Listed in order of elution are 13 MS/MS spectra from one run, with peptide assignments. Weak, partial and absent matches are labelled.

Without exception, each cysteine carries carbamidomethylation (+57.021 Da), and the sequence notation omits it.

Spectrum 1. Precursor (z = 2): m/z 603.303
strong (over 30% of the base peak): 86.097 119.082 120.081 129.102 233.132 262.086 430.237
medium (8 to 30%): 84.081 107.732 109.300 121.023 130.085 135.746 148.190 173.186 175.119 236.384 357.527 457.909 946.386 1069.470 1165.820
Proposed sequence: not identified
Measured neutral mass: 1204.591 Da

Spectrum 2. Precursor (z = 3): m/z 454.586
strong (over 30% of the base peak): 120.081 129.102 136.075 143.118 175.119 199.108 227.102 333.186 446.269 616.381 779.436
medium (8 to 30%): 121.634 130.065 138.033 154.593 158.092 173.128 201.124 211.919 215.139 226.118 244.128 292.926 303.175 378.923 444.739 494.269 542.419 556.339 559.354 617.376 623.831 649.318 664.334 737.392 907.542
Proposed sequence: no confident match
Measured neutral mass: 1360.736 Da

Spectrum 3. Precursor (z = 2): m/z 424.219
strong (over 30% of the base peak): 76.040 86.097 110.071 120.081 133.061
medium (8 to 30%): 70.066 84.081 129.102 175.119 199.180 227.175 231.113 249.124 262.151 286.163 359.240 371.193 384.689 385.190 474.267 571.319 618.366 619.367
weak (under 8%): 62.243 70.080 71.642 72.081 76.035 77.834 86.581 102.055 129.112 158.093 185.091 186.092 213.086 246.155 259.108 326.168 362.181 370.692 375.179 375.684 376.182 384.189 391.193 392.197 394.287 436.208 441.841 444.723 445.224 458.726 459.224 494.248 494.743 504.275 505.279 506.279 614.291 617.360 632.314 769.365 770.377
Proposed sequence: not identified
Measured neutral mass: 846.423 Da

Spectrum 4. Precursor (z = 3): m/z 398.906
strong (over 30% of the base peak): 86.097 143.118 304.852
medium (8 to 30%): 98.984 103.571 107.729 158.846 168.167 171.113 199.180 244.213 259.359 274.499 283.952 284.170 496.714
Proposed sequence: unknown
Measured neutral mass: 1193.696 Da

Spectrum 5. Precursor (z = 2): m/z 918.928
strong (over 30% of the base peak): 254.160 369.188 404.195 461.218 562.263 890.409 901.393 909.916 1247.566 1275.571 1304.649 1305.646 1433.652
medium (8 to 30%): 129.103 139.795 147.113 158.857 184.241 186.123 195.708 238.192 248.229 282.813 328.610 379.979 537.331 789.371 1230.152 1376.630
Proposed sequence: none found
Measured neutral mass: 1835.841 Da

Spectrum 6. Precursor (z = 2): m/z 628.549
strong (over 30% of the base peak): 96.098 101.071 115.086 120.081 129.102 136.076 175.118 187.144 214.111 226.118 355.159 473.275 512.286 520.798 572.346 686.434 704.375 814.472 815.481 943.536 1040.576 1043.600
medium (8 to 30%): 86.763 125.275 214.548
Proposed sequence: not identified
Measured neutral mass: 1255.083 Da

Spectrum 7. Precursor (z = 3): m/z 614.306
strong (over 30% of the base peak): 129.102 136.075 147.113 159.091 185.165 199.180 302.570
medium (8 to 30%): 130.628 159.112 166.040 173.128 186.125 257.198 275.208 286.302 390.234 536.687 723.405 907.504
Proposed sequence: none found
Measured neutral mass: 1839.896 Da

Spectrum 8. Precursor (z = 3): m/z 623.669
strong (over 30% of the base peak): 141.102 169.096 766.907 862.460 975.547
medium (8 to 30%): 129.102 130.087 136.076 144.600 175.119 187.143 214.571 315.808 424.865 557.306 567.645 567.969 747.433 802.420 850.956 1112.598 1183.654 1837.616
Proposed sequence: unknown
Measured neutral mass: 1867.985 Da

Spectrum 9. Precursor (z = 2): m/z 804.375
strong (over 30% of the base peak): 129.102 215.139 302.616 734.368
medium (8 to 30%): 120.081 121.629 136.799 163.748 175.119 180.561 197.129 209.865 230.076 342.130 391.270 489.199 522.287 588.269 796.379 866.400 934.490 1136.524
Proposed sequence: no peptide assigned
Measured neutral mass: 1606.735 Da

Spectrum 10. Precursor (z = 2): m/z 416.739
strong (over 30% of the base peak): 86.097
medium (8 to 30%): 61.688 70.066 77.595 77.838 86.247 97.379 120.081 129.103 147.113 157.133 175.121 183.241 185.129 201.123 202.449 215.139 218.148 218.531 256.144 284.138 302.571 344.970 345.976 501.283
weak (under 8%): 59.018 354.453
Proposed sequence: IAFPWAK
Conf.: tentative, 45%
Next best: something unlisted, tentative, 55%
Measured neutral mass: 831.463 Da
Assigned peaks:
y1	147.113
y2	218.148
y4	501.283
b2	185.129
y1-H2O	129.103
y2-NH3	201.123
a2	157.133
internal PW-CO	256.144
internal PW	284.138
Imm-P	70.066
Imm-L/I	86.097
Imm-F	120.081

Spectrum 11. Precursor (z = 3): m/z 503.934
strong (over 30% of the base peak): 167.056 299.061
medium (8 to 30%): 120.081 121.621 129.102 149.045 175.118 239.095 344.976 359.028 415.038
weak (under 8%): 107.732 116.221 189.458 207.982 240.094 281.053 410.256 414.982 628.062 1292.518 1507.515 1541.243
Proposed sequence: unknown
Measured neutral mass: 1508.780 Da

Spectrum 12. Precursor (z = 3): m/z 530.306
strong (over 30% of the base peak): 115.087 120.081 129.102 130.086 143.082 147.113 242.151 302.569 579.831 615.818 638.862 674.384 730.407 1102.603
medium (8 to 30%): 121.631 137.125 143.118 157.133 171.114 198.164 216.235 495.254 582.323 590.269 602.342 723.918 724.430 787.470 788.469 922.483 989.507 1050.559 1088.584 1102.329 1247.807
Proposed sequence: unidentified
Measured neutral mass: 1587.896 Da

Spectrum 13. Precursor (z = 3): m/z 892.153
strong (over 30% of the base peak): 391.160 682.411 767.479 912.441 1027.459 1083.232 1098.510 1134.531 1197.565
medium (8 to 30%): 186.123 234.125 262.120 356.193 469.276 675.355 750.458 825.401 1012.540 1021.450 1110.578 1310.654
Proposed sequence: unidentified
Measured neutral mass: 2673.437 Da

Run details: The sample is from Aspergillus brasiliensis CBS 101740. The protease used was trypsin. The measurements were made on Q Exactive HF.